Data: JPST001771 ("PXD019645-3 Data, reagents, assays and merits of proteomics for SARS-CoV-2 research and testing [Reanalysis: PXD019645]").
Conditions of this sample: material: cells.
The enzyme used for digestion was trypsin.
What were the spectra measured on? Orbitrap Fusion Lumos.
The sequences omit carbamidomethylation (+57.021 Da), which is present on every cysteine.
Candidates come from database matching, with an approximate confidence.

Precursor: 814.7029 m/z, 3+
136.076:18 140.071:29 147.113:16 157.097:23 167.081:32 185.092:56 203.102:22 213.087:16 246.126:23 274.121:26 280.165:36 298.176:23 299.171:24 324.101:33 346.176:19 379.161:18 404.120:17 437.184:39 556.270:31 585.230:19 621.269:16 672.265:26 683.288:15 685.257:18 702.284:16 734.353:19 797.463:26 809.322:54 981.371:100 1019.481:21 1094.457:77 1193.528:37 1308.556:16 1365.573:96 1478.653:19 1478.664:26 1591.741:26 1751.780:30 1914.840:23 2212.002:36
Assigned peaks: 136.076 [immonium Y]; 147.113 [y1]; 157.097 [int PS-CO]; 167.081 [int PS-H2O]; 185.092 [int PS]; 203.102 [a2]; 213.087 [b2-H2O]; 246.126 [int CL-CO]; 274.121 [int CL]; 280.165 [int PSL-H2O]; 298.176 [int PSL]; 324.101 [int YC]; 437.184 [int LYC]; 585.230 [y4]; 621.269 [int PSLYC]; 672.265 [y5]; 683.288 [y12++]; 734.353 [int PSLYCL]; 809.322 [y6]; 981.371 [y8]; 1094.457 [y9]; 1193.528 [y10]; 1308.556 [y11]; 1365.573 [y12]; 1478.653 [y13]; 1591.741 [y14]; 1751.780 [y15]; 1914.840 [y16]; 2212.002 [y19]
Peptide matches:
#1 ETPSLYCLLGDVLGDHSCYDK: 99%
Calculated monoisotopic mass: 2441.0879 Da; Intensity explained: 80%; Bonds covered: 14 of 20; Order not fixed by the main ion series: E1-T2, P3-L5, G14-D15, C18-D20